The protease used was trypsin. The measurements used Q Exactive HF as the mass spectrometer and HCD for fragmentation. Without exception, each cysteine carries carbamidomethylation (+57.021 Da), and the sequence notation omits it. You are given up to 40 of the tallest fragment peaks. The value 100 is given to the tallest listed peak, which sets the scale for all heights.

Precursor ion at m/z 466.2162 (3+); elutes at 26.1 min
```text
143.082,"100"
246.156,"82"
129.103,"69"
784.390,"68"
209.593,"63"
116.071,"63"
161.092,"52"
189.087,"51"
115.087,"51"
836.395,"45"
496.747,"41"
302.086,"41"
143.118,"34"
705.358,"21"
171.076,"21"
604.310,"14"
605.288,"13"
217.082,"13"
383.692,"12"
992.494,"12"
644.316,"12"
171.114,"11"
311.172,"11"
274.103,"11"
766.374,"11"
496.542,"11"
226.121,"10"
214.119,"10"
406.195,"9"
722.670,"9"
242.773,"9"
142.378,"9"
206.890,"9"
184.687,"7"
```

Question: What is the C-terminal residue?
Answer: The residue is arginine (R).

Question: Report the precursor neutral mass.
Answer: Taking the proton mass 1.00728 off the m/z and then multiplying by 3 gives 1395.627 Da.

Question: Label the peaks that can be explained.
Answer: 246.156 is y2 +AR, 604.310 is y5 +DKD, 705.358 is y6 +T, 836.395 is y7 +M, 992.494 is y9 +GV, 496.747 is y9(2+), 189.087 is b2 +ST, 171.076 is b2-18, 161.092 is a2, 274.103 is internal SEG

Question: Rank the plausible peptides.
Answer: STSEGVMTDKDAR, probability 99%

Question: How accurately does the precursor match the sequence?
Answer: -2.3 ppm, based on a calculated m/z of 466.2173.